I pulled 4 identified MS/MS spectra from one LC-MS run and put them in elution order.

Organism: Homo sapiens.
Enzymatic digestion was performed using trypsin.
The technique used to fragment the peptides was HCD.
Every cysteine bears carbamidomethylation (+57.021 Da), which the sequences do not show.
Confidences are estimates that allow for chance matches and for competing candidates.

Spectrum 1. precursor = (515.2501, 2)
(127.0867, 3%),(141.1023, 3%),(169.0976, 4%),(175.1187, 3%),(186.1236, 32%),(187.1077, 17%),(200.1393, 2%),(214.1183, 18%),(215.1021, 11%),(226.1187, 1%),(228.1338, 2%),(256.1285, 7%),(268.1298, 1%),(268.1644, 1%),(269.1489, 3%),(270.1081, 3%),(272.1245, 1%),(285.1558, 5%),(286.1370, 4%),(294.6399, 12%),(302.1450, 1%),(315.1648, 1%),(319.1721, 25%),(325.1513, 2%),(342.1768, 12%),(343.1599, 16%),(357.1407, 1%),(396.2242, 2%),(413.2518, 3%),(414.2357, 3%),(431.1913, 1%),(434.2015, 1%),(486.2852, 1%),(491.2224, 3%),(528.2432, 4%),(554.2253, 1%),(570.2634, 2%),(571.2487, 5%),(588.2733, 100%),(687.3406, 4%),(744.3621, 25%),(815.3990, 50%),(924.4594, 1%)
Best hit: N(deam)VAGVPGDSGR
Posterior probability: 0.99
Alternatives: none
Molecular formula: C41H68N14O17 | Precursor error: -3.0 ppm | Explained intensity: 72% | Protein's organism: Homo sapiens
Fragment ions: 175.12 = y1, 187.11 = a2, 215.10 = b2, 228.13 = int VAG, 268.13 = b3-H2O, 270.11 = int PGD, 286.14 = b3, 294.64 = y6++, 302.15 = y3-NH3, 315.16 = a4, 319.17 = y3, 325.15 = b4-H2O, 343.16 = b4, 357.14 = int PGDS, 434.20 = y4, 491.22 = y5, 570.26 = y6-H2O, 571.25 = y6-NH3, 588.27 = y6, 687.34 = y7, 744.36 = y8, 815.40 = y9

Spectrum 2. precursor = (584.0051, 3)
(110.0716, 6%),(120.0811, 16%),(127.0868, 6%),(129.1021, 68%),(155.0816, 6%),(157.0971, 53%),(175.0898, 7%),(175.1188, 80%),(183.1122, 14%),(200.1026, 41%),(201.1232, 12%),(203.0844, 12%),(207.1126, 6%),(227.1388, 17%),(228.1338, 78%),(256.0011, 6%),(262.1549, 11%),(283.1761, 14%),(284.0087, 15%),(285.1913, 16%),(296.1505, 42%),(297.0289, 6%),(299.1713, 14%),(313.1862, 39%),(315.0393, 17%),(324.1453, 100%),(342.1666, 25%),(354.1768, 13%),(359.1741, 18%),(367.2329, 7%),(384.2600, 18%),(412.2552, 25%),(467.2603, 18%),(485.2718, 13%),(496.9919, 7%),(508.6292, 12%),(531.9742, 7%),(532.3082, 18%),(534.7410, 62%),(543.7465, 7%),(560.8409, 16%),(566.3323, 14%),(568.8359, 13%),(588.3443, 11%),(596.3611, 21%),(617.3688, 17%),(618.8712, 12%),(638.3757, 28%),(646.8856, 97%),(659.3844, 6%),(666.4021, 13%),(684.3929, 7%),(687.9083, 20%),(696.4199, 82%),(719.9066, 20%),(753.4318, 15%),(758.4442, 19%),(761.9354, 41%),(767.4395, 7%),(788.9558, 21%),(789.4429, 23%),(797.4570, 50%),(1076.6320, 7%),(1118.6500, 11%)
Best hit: GVAMVTAVAARLAAHRR
Posterior probability: 0.90
Alternatives: none
Molecular formula: C74H132N28O19S | Precursor error: -0.5 ppm | Explained intensity: 50% | Protein's organism: Homo sapiens
Fragment ions: 110.07 = immonium H, 129.10 = a2, 157.10 = b2, 175.09 = int AM-CO, 175.12 = y1, 183.11 = int VT-H2O, 201.12 = int VT, 203.08 = int AM, 228.13 = b3, 313.19 = int AVAA, 359.17 = b4, 531.97 = y15+++, 560.84 = y10++, 596.36 = y11++, 638.38 = y12-NH3++, 646.89 = y12++, 687.91 = y13-NH3++, 696.42 = y13++, 753.43 = y14-NH3++, 761.94 = y14++, 797.46 = y15++

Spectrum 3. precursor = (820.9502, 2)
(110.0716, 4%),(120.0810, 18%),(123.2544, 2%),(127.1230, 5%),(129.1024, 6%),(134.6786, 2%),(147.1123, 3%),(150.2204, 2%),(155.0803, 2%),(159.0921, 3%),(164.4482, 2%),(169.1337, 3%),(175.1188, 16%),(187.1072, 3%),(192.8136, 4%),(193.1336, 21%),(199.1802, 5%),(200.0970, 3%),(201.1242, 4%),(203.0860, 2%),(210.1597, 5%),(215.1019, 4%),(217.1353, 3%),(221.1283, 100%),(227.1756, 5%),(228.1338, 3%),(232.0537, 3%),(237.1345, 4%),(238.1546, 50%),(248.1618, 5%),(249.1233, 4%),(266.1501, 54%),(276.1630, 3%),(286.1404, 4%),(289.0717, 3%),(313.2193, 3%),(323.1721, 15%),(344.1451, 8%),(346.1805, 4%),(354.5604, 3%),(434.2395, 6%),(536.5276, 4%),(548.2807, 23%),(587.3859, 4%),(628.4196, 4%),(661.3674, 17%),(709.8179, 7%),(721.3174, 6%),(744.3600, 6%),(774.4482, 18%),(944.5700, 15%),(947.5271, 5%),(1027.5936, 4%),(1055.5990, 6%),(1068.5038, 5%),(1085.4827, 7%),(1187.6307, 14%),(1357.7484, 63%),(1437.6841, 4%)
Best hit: (ac)-QLGLDQGILLNWTK
Posterior probability: 0.99
Alternatives: none
Molecular formula: C75H121N19O22 | Precursor error: -4.6 ppm | Explained intensity: 41% | Protein's organism: Homo sapiens
Fragment ions: 129.10 = y1-H2O, 147.11 = y1, 159.09 = immonium W, 248.16 = y2, 266.15 = b2-H2O, 286.14 = int GLD, 323.17 = b3-H2O, 434.24 = y3, 548.28 = y4, 661.37 = y5, 774.45 = y6, 944.57 = y8, 1055.60 = y9-NH3, 1187.63 = y10, 1357.75 = y12

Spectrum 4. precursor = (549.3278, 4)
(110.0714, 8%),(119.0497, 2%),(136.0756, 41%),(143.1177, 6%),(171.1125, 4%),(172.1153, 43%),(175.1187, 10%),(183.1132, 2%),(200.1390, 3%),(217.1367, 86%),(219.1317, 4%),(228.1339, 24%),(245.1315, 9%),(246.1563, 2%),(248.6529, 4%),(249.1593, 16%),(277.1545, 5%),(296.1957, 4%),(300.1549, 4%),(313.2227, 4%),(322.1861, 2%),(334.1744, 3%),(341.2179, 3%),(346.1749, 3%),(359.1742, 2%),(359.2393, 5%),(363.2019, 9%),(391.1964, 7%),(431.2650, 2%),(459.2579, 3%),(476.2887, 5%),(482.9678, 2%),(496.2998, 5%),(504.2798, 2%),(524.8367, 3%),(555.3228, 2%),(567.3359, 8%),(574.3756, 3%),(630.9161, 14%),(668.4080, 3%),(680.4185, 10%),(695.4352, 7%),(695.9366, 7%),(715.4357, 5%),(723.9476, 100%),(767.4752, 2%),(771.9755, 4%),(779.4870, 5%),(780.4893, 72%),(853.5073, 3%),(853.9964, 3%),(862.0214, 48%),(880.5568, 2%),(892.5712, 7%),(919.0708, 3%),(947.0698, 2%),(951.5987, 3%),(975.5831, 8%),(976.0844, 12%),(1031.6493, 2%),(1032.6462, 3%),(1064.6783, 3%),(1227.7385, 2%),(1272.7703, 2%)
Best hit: MIGGLYLGELVRLVLAHLAR
Posterior probability: 0.99
Alternatives: none
Molecular formula: C101H172N28O24S | Precursor error: +0.0 ppm | Explained intensity: 84% | Protein's organism: Homo sapiens
Fragment ions: 110.07 = immonium H, 136.08 = immonium Y, 143.12 = int IG-CO, 171.11 = int IG, 175.12 = y1, 217.14 = a2, 228.13 = int IGG, 245.13 = b2, 246.16 = y2, 248.65 = y4++, 249.16 = int LY-CO, 277.15 = int LY, 300.15 = int LGE, 322.19 = int LAH, 334.17 = int GLY, 341.22 = int IGGL, 359.17 = b4, 359.24 = y3, 391.20 = int GGLY, 482.97 = y13+++, 496.30 = y4, 524.84 = y9++, 567.34 = y5, 574.38 = y10++, 630.92 = y11++, 680.42 = y6, 695.44 = y12++, 695.94 = y12++ isotope, 715.44 = y13-NH3++, 723.95 = y13++, 771.98 = y14-NH3++, 779.49 = y7, 780.49 = y14++, 853.51 = y15-NH3++, 862.02 = y15++, 892.57 = y8, 947.07 = y17++, 975.58 = y18++, 976.08 = y18++ isotope, 1031.65 = y9-NH3, 1032.65 = y9-NH3 isotope